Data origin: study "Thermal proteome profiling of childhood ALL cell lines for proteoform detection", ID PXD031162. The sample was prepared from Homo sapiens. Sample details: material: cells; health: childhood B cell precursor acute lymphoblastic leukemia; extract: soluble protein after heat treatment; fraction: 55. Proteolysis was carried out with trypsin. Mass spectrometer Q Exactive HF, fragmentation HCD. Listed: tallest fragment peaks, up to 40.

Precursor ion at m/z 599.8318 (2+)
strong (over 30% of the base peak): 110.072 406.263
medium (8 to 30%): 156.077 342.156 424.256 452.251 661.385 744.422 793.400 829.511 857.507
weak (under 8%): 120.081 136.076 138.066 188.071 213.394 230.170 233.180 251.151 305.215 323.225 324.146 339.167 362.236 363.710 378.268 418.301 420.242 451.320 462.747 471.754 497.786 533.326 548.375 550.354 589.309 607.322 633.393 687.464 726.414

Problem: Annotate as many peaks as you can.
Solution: {"342.156": "y2 +HW", "793.400": "y7", "406.263": "b1 +[TMTpro]-T", "744.422": "b5", "857.507": "b6 +L", "497.786": "b7++ +H", "324.146": "y2-H2O", "726.414": "b5-H2O", "378.268": "a1", "829.511": "a6", "251.151": "int LH", "339.167": "int PPSG", "452.251": "int PPSGL", "589.309": "int PPSGLH", "110.072": "H immonium", "305.215": "tag ion"}

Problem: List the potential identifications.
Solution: [TMTpro]-TPPSGLHW - 90%